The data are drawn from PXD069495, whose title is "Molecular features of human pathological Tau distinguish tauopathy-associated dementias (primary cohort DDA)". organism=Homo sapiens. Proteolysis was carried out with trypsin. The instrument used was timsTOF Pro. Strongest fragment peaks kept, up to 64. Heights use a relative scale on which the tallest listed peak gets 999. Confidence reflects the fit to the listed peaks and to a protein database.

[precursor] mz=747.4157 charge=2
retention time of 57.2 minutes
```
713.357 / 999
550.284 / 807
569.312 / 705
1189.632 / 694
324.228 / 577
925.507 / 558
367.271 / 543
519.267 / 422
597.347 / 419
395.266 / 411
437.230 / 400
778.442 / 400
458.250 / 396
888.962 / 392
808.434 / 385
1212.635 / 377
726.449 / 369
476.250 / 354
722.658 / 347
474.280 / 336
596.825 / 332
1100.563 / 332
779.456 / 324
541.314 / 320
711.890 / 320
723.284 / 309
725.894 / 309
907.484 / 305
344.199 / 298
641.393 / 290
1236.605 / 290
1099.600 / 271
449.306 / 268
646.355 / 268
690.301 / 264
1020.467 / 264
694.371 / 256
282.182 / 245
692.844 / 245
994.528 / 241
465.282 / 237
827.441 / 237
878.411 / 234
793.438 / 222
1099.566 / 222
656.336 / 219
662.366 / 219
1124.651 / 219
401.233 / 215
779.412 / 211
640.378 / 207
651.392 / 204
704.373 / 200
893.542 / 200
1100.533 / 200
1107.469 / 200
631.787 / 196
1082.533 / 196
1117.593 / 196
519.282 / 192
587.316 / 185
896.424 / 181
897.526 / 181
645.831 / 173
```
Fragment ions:
282.18: b_3
324.23: internal-PII
367.27: a_4
395.27: b_4
519.28: y_5
541.31: a_5
550.28: y_10++
569.31: b_5
597.35: internal-PIIC(pam)V
656.34: y_6
711.89: y_13++
713.36: y_7
808.43: y_8-H2O
907.48: y_9-H2O
925.51: y_9
1082.53: y_10-NH3
1099.57: y_10
1189.63: b_11
1212.64: y_11
Likeliest peptide: APIIC(pam)VLGHVDTGK
Conf.: 99%
Modifications: propionamide on C5
Molecular formula: C66H112N18O19S
Monoisotopic mass: 1492.8072 Da
Mass error: +6.5 ppm
Explained intensity: 41%
Bond coverage: 8 of 13
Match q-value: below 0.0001
Protein match: Eukaryotic translation initiation factor 5B (EIF5B, O60841)
Protein positions: 631-644
Organism: Homo sapiens
Neutral mass: 1492.817 Da
Stretches of unproven order: P2-I3, V6-L7, V10-D11, T12-K14